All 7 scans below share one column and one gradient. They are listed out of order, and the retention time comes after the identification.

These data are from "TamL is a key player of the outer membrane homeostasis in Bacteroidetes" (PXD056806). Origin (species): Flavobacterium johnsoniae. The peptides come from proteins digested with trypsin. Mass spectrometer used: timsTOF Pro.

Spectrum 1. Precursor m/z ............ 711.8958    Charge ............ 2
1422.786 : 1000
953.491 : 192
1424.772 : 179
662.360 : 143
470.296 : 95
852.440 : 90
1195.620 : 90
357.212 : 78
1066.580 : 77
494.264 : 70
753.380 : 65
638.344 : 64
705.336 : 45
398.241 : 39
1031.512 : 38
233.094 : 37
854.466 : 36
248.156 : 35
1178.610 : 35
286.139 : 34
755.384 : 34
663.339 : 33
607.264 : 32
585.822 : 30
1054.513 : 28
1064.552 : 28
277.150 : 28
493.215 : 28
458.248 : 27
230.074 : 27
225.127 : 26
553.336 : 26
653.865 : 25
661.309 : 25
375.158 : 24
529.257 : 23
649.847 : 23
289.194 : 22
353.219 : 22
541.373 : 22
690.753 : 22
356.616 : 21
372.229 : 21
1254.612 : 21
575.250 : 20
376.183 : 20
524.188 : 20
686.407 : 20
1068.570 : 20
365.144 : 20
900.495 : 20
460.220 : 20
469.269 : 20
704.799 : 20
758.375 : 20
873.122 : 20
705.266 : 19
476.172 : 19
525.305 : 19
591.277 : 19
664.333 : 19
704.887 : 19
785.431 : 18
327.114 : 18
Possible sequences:
- VKEITVDNYLTK, 0.99
Peak identities: 1422.786: p, 953.491: y8, 662.360: y11++, 470.296: b4, 852.440: y7, 1195.620: y10, 357.212: b3, 1066.580: y9, 753.380: y6, 638.344: y5, 248.156: y2, 1178.610: y10-NH3, 553.336: b5-H2O, 785.431: b7
Elution time: 44.3 minutes

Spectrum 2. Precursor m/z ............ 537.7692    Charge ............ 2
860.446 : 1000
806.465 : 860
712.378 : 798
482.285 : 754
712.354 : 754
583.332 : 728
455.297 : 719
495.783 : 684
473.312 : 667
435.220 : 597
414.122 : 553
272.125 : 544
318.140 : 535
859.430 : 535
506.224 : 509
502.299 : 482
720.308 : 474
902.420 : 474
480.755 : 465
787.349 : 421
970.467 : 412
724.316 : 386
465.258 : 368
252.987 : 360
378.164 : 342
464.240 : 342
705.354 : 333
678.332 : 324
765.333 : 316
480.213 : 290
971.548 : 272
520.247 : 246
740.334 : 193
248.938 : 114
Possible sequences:
- NTFETHGLR, 0.99
Peak identities: 712.378: y6, 482.285: y4, 583.332: y5, 859.430: y7, 480.755: y8++, 787.349: b7, 465.258: y4-NH3
Elution time: 17.0 minutes

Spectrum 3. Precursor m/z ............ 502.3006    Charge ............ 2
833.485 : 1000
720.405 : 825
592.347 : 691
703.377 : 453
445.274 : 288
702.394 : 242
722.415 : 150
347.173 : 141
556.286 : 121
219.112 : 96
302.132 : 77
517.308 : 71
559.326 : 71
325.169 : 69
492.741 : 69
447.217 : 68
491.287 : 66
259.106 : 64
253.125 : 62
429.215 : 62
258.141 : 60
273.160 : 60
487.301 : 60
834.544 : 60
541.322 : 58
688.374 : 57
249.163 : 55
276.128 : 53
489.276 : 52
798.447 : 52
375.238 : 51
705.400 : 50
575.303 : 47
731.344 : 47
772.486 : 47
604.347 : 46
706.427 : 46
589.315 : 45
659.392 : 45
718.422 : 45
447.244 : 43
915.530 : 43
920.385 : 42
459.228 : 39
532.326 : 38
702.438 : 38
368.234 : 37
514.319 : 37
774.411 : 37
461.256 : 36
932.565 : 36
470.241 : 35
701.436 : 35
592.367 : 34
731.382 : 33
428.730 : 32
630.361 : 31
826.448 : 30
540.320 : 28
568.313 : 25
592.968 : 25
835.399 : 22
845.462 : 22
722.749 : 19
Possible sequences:
- AVIQFAVQK, 0.99
Peak identities: 833.485: y7, 720.405: y6, 592.347: y5, 703.377: y6-NH3, 445.274: y4, 347.173: int QFA, 219.112: int FA, 559.326: b5, 258.141: y2-NH3, 541.322: b5-H2O, 915.530: y8-NH3, 932.565: y8, 630.361: b6
Elution time: 49.0 minutes

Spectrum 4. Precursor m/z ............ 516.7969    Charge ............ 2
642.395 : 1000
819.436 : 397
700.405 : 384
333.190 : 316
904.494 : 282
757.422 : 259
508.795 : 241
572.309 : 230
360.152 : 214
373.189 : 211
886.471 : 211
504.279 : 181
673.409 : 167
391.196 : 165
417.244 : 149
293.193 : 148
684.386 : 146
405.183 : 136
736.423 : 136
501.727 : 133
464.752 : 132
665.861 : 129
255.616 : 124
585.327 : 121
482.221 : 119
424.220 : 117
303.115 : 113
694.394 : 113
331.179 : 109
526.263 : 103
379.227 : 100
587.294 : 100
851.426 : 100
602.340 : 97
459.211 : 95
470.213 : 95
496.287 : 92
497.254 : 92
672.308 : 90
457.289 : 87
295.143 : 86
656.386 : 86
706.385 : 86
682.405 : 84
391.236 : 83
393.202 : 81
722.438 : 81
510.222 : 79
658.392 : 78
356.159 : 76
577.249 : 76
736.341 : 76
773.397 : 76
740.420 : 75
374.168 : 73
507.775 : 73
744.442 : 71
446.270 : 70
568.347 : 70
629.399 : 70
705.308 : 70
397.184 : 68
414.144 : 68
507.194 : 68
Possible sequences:
- KFDPVLWK, 0.99
Peak identities: 642.395: y5, 700.405: b6, 333.190: y2, 904.494: y7, 757.422: y6, 360.152: int FDP, 373.189: b3-H2O, 886.471: b7, 391.196: b3, 496.287: int PVLW, 374.168: b3-NH3, 446.270: y3
Elution time: 53.6 minutes

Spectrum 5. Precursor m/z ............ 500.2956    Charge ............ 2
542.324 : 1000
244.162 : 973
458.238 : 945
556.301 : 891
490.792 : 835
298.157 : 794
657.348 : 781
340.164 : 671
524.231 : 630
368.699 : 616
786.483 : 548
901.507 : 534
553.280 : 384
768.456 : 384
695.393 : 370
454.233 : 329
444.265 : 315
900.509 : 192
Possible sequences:
- VDKNVTVPK, 0.99
Peak identities: 244.162: y2, 556.301: b5, 657.348: b6, 768.456: y7-NH3, 900.509: y8
Elution time: 12.0 minutes

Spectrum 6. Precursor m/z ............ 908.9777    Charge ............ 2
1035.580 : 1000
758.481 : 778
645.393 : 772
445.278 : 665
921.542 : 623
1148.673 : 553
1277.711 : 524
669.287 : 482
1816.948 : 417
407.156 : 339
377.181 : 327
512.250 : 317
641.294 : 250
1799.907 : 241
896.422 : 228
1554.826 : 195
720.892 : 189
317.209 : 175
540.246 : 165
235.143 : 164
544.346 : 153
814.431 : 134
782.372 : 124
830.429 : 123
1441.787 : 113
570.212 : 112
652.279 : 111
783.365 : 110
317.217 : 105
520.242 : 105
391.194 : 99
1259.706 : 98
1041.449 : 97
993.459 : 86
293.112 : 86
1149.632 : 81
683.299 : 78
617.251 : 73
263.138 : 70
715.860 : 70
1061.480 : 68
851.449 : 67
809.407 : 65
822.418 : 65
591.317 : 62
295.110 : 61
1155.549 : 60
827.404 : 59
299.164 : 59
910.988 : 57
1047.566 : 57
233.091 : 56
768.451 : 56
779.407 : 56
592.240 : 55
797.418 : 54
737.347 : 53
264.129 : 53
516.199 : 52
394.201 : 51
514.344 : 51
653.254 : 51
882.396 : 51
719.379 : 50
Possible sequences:
- YVNYELNYLTVGAVAK, 0.99
Peak identities: 1035.580: y10, 758.481: y8, 645.393: y7, 445.278: y5, 921.542: y9, 1148.673: y11, 1277.711: y12, 669.287: b5, 1816.948: p, 407.156: int NYE, 377.181: b3, 512.250: a4, 641.294: a5, 896.422: b7, 1554.826: y14, 720.892: y13++, 540.246: b4, 235.143: a2, 544.346: y6, 782.372: b6, 317.217: y3, 520.242: int NYEL, 1259.706: y12-H2O, 293.112: int YE, 263.138: b2, 1155.549: b9-NH3
Elution time: 72.7 minutes

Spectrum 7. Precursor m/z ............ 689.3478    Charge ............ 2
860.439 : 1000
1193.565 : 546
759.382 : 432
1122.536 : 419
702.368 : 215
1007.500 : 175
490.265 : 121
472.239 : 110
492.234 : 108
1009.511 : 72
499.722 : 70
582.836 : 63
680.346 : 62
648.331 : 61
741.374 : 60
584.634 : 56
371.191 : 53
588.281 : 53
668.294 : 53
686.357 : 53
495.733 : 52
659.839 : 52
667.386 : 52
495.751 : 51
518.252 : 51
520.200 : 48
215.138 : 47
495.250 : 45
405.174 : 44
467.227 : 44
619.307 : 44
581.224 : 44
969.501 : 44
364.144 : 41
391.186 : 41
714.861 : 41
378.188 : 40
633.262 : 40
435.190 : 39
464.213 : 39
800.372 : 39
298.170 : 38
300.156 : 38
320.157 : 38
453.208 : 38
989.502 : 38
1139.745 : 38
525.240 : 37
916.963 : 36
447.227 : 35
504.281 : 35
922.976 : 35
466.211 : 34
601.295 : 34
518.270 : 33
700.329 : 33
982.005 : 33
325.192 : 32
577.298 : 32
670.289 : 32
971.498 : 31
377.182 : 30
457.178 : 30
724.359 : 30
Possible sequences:
- ALADFTGPLTEDK, 0.99
Peak identities: 860.439: y8, 1193.565: y11, 759.382: y7, 1122.536: y10, 702.368: y6, 1007.500: y9, 490.265: a5, 492.234: y4, 680.346: p-H2O++, 741.374: y7-H2O, 371.191: b4, 588.281: y5-NH3, 495.751: y9-NH3++, 215.138: int LT, 495.250: y9-H2O++, 619.307: b6, 969.501: b10-H2O, 391.186: y3, 435.190: int ADFT, 300.156: int LAD, 989.502: y9-H2O, 447.227: int LADF, 601.295: b6-H2O, 518.270: b5
Elution time: 62.5 minutes